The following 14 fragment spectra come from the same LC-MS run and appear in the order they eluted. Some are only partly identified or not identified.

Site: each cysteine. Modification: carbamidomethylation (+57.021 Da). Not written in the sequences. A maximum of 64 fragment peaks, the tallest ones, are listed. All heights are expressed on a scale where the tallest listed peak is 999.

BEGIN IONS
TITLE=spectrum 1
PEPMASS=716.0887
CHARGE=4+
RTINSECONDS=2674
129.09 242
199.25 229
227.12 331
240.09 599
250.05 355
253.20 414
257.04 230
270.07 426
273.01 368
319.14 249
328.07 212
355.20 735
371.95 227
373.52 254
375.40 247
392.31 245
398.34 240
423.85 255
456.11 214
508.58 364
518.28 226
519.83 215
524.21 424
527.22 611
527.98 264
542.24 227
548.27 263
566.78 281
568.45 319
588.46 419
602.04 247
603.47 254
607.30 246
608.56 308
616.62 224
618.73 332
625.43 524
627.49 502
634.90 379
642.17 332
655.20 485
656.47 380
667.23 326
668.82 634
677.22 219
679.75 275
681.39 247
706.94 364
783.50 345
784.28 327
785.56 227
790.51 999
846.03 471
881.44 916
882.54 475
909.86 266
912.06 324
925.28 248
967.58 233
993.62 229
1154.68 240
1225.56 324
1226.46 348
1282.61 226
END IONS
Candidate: LRQQQ(deam)QQQDQPEQSEQPEQHQDK [0.30]; LRQQ(deam)QQQQDQPEQSEQPEQHQDK [0.25]; LRQQQQ(deam)QQDQPEQSEQPEQHQDK [0.25]; LRQ(deam)QQQQQDQPEQSEQPEQHQDK [0.10]
Protein match: 26S proteasome regulatory subunit RPN10 (RPN10, P38886) | Species: Saccharomyces cerevisiae | Observed mass: 2860.326 Da
Explained peaks for the first candidate: 790.51: y13^2, 881.44: y7, 527.22: y4, 655.20: y5 or b5, 882.54: y7 13C, 270.07: b2, 783.50: b6, 912.06: y15^2, 1225.56: y10, 608.56: y15^3, 681.39: b11-H2O^2, 392.31: b6^2, 129.09: y1-H2O, 398.34: b3, 1154.68: b9, 1282.61: b10, 677.22: y11^2, 456.11: b7^2, 328.07: b5^2 or y5^2

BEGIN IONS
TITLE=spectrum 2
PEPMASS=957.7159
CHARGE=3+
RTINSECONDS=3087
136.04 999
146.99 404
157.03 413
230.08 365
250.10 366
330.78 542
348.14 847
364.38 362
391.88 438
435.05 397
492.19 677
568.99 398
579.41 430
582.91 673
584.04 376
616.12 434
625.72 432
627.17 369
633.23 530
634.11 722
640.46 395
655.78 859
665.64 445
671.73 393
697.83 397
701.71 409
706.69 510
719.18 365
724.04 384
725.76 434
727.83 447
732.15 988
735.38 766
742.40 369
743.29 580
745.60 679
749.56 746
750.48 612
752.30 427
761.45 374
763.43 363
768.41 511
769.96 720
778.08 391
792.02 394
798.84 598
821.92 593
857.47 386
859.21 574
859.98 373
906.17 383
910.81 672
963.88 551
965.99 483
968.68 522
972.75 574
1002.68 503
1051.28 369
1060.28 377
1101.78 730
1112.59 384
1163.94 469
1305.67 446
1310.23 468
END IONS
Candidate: KKSSYGSNNDDS(ph)YGSNNDDSYGSSNK at M+1 [0.30]; KKSSYGS(ph)NNDDSYGSNNDDSYGSSNK at M+1 [0.20]; KKSSYGSNNDDSYGS(ph)NNDDSYGSSNK at M+1 [0.10]; KKSS(ph)YGSNNDDSYGSNNDDSYGSSNK at M+1 [0.10]
Observed mass: 2870.126 Da (M+1 peak)
Explained peaks for the first candidate: 136.04: imm(Y), 348.14: y3, 492.19: y5, 972.75: y9, 1305.67: b24^2, 146.99: y1, 857.47: y8, 742.40: y7

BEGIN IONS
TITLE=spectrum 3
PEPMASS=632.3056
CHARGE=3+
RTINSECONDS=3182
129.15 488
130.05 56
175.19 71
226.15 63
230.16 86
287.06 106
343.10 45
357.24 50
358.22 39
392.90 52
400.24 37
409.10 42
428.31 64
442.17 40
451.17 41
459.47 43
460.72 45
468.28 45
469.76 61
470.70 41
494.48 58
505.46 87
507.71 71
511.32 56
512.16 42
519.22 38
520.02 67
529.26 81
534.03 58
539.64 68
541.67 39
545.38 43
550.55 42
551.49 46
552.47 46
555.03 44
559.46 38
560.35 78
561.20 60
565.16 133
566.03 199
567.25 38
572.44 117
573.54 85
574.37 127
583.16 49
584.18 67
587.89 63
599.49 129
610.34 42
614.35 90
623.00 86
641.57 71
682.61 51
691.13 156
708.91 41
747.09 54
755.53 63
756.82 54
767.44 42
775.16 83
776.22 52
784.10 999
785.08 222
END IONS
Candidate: TKGEVNENS(ph)APDLQRR at M+1 [0.90]
Formula: C73H125N26O31P | Intensity explained: 31% | Protein match: GPN-loop GTPase 1 (NPA3, P47122) | Species: Saccharomyces cerevisiae | Observed mass: 1893.895 Da (M+1 peak)
Explained peaks: 784.10: y14-H3PO4^2, 691.13: y12-H3PO4^2, 599.49: p-H3PO4^3, 574.37: b15^3, 572.44: y4, 287.06: b3, 230.16: b2, 175.19: y1

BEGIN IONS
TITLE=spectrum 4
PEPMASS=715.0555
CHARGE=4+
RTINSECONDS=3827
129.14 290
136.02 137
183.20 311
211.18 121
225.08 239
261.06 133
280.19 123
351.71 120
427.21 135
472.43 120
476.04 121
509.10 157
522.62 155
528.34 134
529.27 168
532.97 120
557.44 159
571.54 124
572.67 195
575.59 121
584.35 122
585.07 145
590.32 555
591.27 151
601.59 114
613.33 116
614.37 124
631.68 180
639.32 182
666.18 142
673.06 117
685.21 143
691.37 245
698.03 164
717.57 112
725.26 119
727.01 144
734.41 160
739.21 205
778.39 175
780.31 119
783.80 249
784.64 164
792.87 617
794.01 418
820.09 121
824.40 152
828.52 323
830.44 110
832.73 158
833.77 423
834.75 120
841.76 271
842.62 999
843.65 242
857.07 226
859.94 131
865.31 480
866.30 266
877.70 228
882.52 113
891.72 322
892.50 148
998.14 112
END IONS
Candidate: HSDSYS(ph)DNETNHTNVPISSTGGTNNK at M+1 [0.55]; HSDS(ph)YSDNETNHTNVPISSTGGTNNK at M+1 [0.30]
Observed mass: 2856.193 Da (M+1 peak)
Explained peaks for the first candidate: 842.62: b15-H3PO4^2, 792.87: b14-H3PO4^2, 590.32: y6, 865.31: y9, 891.72: b15^2, 129.14: y1-H2O, 841.76: b14^2, 866.30: y9 13C, 691.37: y7, 225.08: b2, 739.21: b6-H2O, 778.39: y8, 734.41: b12^2, 591.27: y6 13C, 136.02: imm(Y), 427.21: b4, 261.06: y2, 882.52: b15-H2O^2

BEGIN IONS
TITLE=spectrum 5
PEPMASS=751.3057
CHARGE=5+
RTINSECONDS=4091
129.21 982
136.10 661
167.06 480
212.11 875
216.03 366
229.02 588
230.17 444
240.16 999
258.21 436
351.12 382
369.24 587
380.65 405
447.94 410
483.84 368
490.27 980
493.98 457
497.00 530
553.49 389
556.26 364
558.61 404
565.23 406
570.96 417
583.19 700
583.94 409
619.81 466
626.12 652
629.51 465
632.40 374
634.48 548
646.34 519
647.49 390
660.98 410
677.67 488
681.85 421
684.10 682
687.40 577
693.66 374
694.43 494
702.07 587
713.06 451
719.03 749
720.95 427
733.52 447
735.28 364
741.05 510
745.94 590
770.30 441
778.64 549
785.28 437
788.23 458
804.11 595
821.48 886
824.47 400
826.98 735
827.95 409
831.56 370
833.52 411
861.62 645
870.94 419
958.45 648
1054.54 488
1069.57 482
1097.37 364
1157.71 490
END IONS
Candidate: not identified
Observed mass: 3751.492 Da

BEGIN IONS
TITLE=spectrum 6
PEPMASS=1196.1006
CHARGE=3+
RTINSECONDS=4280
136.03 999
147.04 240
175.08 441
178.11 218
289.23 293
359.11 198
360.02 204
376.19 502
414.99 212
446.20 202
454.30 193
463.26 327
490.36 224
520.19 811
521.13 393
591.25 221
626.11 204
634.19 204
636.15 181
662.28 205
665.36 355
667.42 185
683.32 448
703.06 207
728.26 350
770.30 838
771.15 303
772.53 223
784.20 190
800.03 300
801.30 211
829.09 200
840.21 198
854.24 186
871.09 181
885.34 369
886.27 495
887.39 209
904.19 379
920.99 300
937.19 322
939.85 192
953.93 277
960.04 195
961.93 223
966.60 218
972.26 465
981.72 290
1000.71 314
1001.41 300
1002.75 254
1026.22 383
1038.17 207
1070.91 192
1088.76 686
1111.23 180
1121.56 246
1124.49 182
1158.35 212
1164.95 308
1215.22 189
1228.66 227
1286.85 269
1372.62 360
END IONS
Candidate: unassigned
Observed mass: 3585.280 Da

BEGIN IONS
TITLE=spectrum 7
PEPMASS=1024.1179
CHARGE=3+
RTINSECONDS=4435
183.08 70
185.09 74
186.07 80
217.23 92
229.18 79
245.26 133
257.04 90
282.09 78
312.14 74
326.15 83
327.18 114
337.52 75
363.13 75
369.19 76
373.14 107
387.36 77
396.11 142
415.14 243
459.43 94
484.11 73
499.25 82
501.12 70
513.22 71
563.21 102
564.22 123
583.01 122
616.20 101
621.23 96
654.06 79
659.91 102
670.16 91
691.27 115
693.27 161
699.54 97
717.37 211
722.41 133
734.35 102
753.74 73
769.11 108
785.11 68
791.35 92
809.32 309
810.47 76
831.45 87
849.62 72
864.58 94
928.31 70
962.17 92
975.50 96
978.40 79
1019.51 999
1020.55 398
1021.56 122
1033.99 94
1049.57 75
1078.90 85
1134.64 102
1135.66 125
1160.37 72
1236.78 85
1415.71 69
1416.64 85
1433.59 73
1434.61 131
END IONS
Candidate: DEQQSSQSNDSSANASPTTDPISTGSNTSR at M+1 [0.85]
Formula: C117H189N39O58 | Intensity explained: 44% | Protein match: MAP-homologous protein 1 (MHP1, P43638) | Species: Saccharomyces cerevisiae | Observed mass: 3069.332 Da (M+1 peak)
Explained peaks: 1019.51: y10, 1020.55: y10 13C, 809.32: y8, 717.37: y14^2, 722.41: y7, 245.26: b2 or y2-NH3, 564.22: y5, 373.14: b3, 1134.64: y11, 621.23: y6, 791.35: y8-H2O, 217.23: a2, 1416.64: y14-NH3, 810.47: y8 13C, 363.13: y3, 484.11: b4-NH3, 1433.59: y14, 501.12: b4, 1415.71: y14-H2O

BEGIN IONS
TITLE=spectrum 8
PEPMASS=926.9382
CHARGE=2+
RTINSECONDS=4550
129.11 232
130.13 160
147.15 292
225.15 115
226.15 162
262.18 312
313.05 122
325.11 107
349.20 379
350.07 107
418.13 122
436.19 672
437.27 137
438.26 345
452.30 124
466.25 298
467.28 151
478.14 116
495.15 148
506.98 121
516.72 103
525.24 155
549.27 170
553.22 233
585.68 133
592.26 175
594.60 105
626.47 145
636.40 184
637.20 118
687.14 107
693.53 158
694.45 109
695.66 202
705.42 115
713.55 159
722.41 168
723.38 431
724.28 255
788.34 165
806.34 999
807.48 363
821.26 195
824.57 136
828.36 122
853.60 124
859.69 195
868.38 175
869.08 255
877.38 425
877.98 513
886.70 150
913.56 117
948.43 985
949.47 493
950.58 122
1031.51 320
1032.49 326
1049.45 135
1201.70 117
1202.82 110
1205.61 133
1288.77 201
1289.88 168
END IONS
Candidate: IGGTHS(ph)GLTPQSSISSDK at M+1 [0.55]; IGGTHSGLTPQS(ph)SISSDK at M+1 [0.20]; IGGTHSGLT(ph)PQSSISSDK at M+1 [0.15]
Protein match: Uncharacterized protein YMR196W (YMR196W, Q04336) | Species: Saccharomyces cerevisiae | Observed mass: 1851.862 Da (M+1 peak)
Explained peaks for the first candidate: 806.34: b9-H3PO4, 948.43: y9, 436.19: y4, 949.47: y9 13C, 723.38: y7, 877.38: p-H3PO4^2, 349.20: y3, 807.48: b9-H3PO4 13C, 438.26: a5, 1032.49: y10-NH3, 1031.51: b11-H3PO4, 262.18: y2, 466.25: b5, 147.15: y1, 724.28: y7 13C, 129.11: y1-H2O, 636.40: y6, 592.26: b7-H3PO4, 549.27: y5, 713.55: y14-H3PO4^2, 525.24: y10^2, 437.27: y4 13C, 1049.45: y10, 1205.61: b13-H3PO4, 452.30: b10-H3PO4^2, 853.60: b17^2, 705.42: b8-H3PO4, 350.07: y3 13C

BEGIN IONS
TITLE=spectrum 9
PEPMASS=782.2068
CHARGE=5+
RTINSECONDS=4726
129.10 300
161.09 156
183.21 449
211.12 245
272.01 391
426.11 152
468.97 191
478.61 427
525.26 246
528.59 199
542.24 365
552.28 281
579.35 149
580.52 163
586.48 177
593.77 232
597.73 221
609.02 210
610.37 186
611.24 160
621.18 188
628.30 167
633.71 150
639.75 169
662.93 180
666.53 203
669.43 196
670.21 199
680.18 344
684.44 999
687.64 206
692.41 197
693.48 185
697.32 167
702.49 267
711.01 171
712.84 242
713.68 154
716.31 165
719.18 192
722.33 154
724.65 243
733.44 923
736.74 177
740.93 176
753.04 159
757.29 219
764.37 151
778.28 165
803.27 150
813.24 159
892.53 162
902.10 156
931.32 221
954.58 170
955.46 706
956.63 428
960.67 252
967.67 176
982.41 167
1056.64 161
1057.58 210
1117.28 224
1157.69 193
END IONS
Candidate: TS(ph)PIISTAHTPQQVAQSPKAPAQETVTTPTSKPAQAR at M+1 [0.35]; TSPIISTAHTPQQVAQSPKAPAQET(ph)VTTPTSKPAQAR at M+1 [0.15]; TSPIISTAHTPQQVAQS(ph)PKAPAQETVTTPTSKPAQAR at M+1 [0.10]; TSPIISTAHT(ph)PQQVAQSPKAPAQETVTTPTSKPAQAR at M+1 [0.10]
Observed mass: 3905.998 Da (M+1 peak)
Explained peaks for the first candidate: 955.46: y9, 956.63: y9 13C, 478.61: y9^2, 272.01: y5^2, 542.24: y5, 525.26: y5-NH3, 593.77: b11^2, 757.29: y7, 609.02: b12-H3PO4^2, 670.21: y6, 1157.69: y11, 1056.64: y10, 722.33: b14-H3PO4^2 or b13^2, 579.35: y11^2

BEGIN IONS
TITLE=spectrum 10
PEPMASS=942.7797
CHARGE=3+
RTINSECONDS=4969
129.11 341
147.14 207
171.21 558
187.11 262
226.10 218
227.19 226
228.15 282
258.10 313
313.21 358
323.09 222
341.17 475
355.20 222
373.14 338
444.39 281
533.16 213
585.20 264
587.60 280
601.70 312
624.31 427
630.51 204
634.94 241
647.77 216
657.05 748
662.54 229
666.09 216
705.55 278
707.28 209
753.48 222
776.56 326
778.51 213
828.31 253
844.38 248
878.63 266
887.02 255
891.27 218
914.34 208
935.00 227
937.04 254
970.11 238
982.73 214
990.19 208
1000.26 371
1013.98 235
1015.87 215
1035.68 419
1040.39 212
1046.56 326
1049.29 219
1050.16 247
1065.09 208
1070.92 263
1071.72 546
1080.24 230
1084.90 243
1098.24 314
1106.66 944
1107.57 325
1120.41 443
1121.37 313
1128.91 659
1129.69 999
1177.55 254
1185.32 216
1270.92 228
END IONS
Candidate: LGSTIDAADEVVEDNTSQS(ph)QRRPEK at M+1 [0.35]; LGSTIDAADEVVEDNTS(ph)QSQRRPEK at M+1 [0.30]; LGSTIDAADEVVEDNT(ph)SQSQRRPEK at M+1 [0.25]
Protein match: UBX domain-containing protein 1 (SHP1, P34223) | Species: Saccharomyces cerevisiae | Observed mass: 2825.317 Da (M+1 peak)
Explained peaks for the first candidate: 657.05: y11-H3PO4^2, 171.21: b2, 341.17: b4-H2O, 1120.41: y19^2, 1035.68: y18-H3PO4^2, 1000.26: y17-H3PO4^2, 129.11: y1-H2O, 373.14: y3, 258.10: b3, 444.39: a5, 187.11: y3^2, 1177.55: y20^2 or y9-H2O, 828.31: y13^2 or y14-H3PO4^2, 844.38: b9, 1084.90: y18^2, 355.20: y3-H2O, 1049.29: y17^2, 1185.32: y21-H3PO4^2, 147.14: y1

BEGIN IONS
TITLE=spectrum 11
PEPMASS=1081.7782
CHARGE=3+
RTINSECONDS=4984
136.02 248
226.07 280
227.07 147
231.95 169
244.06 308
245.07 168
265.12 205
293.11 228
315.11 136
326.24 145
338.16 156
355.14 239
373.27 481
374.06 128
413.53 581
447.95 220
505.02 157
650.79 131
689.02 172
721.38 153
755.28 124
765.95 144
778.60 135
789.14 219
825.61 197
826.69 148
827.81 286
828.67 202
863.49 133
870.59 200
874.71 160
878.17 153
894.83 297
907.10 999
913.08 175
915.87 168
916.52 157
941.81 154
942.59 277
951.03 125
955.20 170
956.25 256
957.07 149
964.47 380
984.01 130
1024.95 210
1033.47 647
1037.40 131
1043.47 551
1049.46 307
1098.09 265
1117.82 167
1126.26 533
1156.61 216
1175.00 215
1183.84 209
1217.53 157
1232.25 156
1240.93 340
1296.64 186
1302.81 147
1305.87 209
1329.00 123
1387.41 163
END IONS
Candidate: ENEYEDN(deam)GEHDS(ph)AENEQEMSPVRQLGR [0.80]; ENEYEDNGEHDSAENEQEMS(ph)PVRQLGR at M+1 [0.05]
Protein match: Seventh homolog of septin 1 (SHS1, Q07657) | Species: Saccharomyces cerevisiae | Observed mass: 3242.313 Da
Explained peaks for the first candidate: 907.10: y16-H3PO4^2, 413.53: y7^2, 1043.47: y9, 1126.26: y20-H3PO4^2, 373.27: b3, 964.47: y17-H3PO4^2, 1240.93: y22-H3PO4^2, 244.06: b2, 1049.46: p-H3PO4^3, 226.07: b2-H2O, 956.25: y16^2, 136.02: imm(Y), 355.14: b3-H2O, 1175.00: y20^2, 825.61: y7, 231.95: y2, 878.17: b7-NH3, 315.11: y5^2, 863.49: y15-H2O^2, 650.79: y11^2

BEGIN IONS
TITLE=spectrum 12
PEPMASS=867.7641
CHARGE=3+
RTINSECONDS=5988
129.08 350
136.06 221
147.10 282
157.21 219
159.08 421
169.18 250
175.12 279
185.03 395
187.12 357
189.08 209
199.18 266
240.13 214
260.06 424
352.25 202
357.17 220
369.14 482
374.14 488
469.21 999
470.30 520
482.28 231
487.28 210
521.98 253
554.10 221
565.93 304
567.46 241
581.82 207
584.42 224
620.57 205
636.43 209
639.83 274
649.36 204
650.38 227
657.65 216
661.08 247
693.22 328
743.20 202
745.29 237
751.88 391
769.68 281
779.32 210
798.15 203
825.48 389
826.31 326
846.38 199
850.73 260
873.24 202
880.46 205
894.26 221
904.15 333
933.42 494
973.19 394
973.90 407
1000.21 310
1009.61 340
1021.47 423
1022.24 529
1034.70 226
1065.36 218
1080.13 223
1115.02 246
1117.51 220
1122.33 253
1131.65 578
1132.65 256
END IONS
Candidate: MQNIAPSRSSEST(ph)PTSGPPLLPPR at M+1 [0.35]; MQNIAPSRSS(ph)ESTPTSGPPLLPPR at M+1 [0.25]; MQNIAPSRSSES(ph)TPTSGPPLLPPR at M+1 [0.20]; MQNIAPSRS(ph)SESTPTSGPPLLPPR at M+1 [0.15]
Protein match: Assembly-complementing factor 4 (ACF4, P47129) | Species: Saccharomyces cerevisiae | Observed mass: 2600.270 Da (M+1 peak)
Explained peaks for the first candidate: 469.21: b4-H2O, 1131.65: y11, 1022.24: y19^2, 933.42: y9, 374.14: b3, 369.14: y3, 260.06: b2, 973.90: y18^2, 185.03: y3^2, 825.48: b15-H2O^2, 175.12: y1, 1132.65: y11 13C, 1122.33: y22-H3PO4^2, 482.28: y4, 1034.70: y10, 357.17: b3-NH3, 487.28: b4, 880.46: b8-H2O, 620.57: y17^3, 743.20: y21^3, 846.38: y8

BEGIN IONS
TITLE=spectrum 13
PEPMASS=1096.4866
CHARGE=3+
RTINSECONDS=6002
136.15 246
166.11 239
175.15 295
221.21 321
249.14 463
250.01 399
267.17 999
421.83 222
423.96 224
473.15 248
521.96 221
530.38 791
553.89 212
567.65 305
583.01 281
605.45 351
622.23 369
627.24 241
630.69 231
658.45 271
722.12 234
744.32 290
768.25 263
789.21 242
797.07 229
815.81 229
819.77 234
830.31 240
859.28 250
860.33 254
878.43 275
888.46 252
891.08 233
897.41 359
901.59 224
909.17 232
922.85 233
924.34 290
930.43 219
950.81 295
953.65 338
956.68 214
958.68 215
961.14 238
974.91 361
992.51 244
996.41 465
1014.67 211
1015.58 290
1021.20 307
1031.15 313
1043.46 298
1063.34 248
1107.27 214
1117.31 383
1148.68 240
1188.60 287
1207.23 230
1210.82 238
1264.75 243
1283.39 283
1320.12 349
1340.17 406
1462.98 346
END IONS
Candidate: EHPFDCNGPTQIYRSES(ph)TEVDVDGNAIR at M+1 [0.45]; EHPFDCNGPTQIYRS(ph)ESTEVDVDGNAIR at M+1 [0.35]; EHPFDCNGPTQIY(ph)RSESTEVDVDGNAIR at M+1 [0.05]
Protein match: Low specificity L-threonine aldolase (GLY1, P37303) | Species: Saccharomyces cerevisiae | Observed mass: 3286.438 Da (M+1 peak)
Explained peaks for the first candidate: 267.17: b2, 530.38: y5, 249.14: b2-H2O, 1117.31: y19^2, 897.41: y16-H3PO4^2, 953.65: y17-H3PO4^2, 175.15: y1, 744.32: y7 or b19-H3PO4^3, 1188.60: y11, 1283.39: b11, 768.25: b6-H2O, 136.15: imm(Y)

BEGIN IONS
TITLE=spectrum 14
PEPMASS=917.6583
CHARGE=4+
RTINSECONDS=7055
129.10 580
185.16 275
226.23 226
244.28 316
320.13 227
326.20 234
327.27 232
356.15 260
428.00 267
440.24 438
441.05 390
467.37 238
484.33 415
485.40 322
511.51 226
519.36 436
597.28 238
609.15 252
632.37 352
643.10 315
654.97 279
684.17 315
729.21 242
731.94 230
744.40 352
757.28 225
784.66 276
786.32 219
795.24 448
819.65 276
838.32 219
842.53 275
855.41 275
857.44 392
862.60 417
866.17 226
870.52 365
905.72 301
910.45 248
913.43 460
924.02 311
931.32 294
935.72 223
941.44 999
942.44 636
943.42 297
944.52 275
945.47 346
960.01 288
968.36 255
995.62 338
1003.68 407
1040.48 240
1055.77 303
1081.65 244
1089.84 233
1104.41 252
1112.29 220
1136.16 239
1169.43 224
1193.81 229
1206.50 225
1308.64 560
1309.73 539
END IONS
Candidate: ASS(ph)ASRTNLAPNNTS(ph)TSS(ph)LMKPESSLYLGNSNK [0.20]; ASS(ph)ASRTNLAPNNTSTS(ph)S(ph)LMKPESSLYLGNSNK [0.20]; ASS(ph)ASRTNLAPNNTST(ph)SS(ph)LMKPESSLYLGNSNK [0.10]; ASS(ph)ASRTNLAPNNT(ph)STS(ph)SLMKPESSLYLGNSNK [0.10]
Observed mass: 3666.604 Da
Explained peaks for the first candidate: 941.44: b10-H3PO4, 942.44: b10-H3PO4 13C, 129.10: y1-H2O, 1308.64: y12, 1309.73: y12 13C, 913.43: p-H2O^4, 795.24: y7, 519.36: y5, 484.33: b5, 870.52: b9-H3PO4, 632.37: y6, 945.47: b18-H3PO4^2, 995.62: y9, 654.97: y12^2, 784.66: y14^2, 855.41: b8, 968.36: b9 or y17^2, 326.20: b3, 757.28: b8-H3PO4, 838.32: b8-NH3

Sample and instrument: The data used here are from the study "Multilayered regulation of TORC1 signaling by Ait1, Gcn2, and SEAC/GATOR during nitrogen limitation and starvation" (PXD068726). Species of origin: Saccharomyces cerevisiae. The proteins were cleaved with trypsin. The measurements were made on Orbitrap Fusion Lumos. Fragment m/z values are accurate only to about 0.5.